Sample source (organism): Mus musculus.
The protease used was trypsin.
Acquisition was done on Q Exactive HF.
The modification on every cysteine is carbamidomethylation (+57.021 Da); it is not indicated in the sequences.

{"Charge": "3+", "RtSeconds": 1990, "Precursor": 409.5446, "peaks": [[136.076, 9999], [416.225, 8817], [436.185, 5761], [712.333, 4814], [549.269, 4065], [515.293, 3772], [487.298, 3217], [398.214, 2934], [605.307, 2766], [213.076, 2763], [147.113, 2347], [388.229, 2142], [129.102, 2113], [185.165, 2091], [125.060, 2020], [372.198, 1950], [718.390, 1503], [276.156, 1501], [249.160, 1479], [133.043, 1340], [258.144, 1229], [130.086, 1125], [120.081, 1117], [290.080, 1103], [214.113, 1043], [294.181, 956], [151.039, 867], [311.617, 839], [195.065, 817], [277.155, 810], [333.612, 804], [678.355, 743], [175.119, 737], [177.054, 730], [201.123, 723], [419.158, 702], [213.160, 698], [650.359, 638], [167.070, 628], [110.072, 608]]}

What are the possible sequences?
{"RGTTVYLCEK": "secure, 99%"}

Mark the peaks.
129.102 y1-18, 130.086 y1-17, 133.043 immonium C(cam), 136.076 immonium Y, 147.113 y1, 201.123 internal TV, 249.160 internal YL-28, 258.144 y2-18, 276.156 y2, 277.155 internal YL, 290.080 internal CE, 388.229 a4, 398.214 b4-18, 416.225 b4, 419.158 y3-17, 436.185 y3, 487.298 a5, 515.293 b5, 549.269 y4, 650.359 a6, 678.355 b6, 712.333 y5

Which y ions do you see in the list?
y1, y2, y3, y4 and y5.

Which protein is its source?
Exosome complex exonuclease RRP44 (Dis3, Q9CSH3), residues 526 to 535.

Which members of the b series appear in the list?
b4, b5 and b6.